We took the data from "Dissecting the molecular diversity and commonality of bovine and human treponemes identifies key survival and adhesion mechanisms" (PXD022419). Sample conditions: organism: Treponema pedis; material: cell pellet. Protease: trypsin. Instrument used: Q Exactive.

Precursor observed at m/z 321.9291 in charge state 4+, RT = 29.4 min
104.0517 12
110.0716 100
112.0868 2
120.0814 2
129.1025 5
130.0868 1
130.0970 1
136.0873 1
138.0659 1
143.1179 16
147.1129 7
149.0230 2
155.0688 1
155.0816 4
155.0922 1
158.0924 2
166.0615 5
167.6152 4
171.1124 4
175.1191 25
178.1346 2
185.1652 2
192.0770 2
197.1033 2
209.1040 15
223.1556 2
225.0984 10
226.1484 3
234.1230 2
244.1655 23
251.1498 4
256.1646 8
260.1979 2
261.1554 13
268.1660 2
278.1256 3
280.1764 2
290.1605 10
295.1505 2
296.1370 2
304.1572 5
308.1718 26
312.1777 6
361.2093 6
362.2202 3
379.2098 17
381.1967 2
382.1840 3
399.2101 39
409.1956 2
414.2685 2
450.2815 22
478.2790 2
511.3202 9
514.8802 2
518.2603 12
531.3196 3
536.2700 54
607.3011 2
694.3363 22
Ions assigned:
110.0716 H immonium
112.0868 R-NH3 immonium
143.1179 a2
158.0924 y1-NH3
171.1124 b2
175.1191 y1
197.1033 int. HS-CO
209.1040 int. HA
223.1556 int. LH-CO
225.0984 int. HS
251.1498 int. LH
278.1256 int. SAH-H2O
280.1764 a3
290.1605 b3-H2O
295.1505 y2-NH3
296.1370 int. SAH
304.1572 y5++
308.1718 b3
312.1777 y2
379.2098 b4
381.1967 y3-H2O
382.1840 y3-NH3
399.2101 y3
450.2815 a5
478.2790 b5
518.2603 y4-H2O
536.2700 y4
607.3011 y5
694.3363 y6
Best candidate: GLHAVLSAHSHR
Estimated confidence: 99%
Alternative assignments: nothing close
Mods: none
Formula: C55H89N21O15
Calculated monoisotopic mass: 1283.6847 Da
Precursor mass error: +2.0 ppm
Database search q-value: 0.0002
Protein match: 5'-nucleotidase (TPE_0395, S6A2R0)
Position in protein: 297-308
Measured neutral mass: 1283.687 Da
Stretches of unproven order: G1-L2